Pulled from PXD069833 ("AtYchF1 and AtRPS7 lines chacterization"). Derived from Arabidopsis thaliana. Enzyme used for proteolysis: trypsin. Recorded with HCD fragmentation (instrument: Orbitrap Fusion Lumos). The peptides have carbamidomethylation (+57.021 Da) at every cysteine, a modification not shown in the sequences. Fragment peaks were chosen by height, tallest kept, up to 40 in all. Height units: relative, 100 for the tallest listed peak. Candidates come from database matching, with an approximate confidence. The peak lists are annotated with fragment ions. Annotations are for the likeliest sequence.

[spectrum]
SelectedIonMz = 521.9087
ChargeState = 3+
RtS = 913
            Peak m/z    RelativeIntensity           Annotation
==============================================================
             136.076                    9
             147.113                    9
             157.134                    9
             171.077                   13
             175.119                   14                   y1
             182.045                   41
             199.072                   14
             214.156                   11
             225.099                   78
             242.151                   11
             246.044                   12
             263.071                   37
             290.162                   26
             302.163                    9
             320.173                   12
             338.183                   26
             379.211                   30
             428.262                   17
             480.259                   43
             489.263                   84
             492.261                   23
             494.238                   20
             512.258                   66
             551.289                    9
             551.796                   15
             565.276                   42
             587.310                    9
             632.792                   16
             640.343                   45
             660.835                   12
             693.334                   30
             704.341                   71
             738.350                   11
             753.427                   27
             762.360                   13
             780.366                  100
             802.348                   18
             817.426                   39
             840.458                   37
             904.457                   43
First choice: VCNM[Oxidation]LTM[Oxidation]QELHR
Reliability: 0.60
Other contenders: -